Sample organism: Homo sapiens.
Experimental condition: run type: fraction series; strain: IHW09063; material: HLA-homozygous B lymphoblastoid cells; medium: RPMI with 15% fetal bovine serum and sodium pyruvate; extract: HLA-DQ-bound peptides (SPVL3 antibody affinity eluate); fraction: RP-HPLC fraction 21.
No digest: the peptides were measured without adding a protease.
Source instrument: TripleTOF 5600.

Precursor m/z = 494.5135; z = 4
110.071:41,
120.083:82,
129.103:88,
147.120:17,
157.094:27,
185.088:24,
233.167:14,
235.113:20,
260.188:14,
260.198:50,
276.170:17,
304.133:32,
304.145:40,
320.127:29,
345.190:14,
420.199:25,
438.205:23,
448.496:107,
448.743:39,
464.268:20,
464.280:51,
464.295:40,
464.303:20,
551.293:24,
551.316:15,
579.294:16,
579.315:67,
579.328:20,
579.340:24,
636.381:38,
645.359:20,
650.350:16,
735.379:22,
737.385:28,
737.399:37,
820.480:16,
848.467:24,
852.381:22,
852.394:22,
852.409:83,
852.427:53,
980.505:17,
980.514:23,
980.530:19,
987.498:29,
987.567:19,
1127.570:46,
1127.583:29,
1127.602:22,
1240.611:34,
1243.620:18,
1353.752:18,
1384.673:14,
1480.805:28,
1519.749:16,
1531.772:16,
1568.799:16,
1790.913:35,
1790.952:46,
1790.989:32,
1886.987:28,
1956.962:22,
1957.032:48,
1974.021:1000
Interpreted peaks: 260.198: y(2), 464.280: y(4), 579.315: y(5), 650.350: y(6), 737.385: y(7), 852.409: y(8), 980.505: y(9), 1127.570: y(10), 1353.752: y(12), 1790.952: y(16), 448.496: y(16)^4, 185.088: b(2), 735.379: b(7), 848.467: b(8), 1568.799: b(15), 129.103: y(1)-H2O, 304.145: b(3)-H2O, 157.094: a(2), 820.480: a(8), 320.127: int DGF, 438.205: int HGKD, 110.071: imm H, 120.083: imm F, 448.743: y(16)^4+i
Shortlist:
1. SPHGKDLLFKDSADGFLK	near certain
Modified residues: none
Calculated monoisotopic mass: 1974.0211 Da
Error: +1.9 ppm
Bonds covered: 12 of 17
Residues whose order the peaks leave open: S1-P2, H3-D6, L17-K18